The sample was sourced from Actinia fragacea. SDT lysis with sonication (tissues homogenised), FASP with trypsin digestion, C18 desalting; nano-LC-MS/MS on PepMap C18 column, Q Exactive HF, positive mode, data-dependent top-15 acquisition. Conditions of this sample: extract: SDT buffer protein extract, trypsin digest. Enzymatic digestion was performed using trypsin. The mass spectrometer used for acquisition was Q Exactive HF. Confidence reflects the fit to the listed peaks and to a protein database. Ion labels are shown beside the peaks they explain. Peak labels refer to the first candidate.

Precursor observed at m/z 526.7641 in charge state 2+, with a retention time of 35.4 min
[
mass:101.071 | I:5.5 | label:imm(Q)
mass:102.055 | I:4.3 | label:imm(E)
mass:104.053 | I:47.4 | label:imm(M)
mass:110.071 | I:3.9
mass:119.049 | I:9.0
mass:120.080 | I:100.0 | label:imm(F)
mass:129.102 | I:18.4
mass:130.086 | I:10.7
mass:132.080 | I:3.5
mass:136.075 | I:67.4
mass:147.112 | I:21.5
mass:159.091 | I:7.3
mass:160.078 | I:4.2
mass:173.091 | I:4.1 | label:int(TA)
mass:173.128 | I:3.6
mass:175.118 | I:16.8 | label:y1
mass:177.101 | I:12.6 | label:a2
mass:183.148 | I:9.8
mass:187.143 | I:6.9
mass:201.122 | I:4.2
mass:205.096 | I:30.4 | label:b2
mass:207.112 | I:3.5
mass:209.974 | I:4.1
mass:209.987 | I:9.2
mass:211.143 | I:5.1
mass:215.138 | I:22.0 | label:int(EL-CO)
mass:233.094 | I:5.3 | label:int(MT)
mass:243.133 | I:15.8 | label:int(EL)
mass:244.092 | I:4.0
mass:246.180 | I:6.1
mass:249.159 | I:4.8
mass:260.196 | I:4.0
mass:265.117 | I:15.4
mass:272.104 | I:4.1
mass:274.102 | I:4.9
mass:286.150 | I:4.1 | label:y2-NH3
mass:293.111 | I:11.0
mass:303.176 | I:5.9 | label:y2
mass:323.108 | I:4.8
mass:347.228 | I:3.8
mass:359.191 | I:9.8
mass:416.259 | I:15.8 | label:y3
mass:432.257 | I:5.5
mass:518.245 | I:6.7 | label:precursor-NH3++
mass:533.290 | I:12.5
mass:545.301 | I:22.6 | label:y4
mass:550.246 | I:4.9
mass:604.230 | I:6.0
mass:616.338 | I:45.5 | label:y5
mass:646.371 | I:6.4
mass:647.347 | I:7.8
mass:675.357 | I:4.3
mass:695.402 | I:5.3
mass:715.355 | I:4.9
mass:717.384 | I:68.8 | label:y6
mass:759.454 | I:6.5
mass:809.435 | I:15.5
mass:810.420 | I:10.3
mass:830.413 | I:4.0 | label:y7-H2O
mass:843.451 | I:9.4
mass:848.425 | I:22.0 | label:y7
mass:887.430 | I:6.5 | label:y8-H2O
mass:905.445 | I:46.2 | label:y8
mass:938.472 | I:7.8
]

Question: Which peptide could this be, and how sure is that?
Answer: FGMTAELQR, 0.99

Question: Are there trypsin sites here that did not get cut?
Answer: None.

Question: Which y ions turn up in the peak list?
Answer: y1, y2, y3, y4, y5, y6, y7 and y8.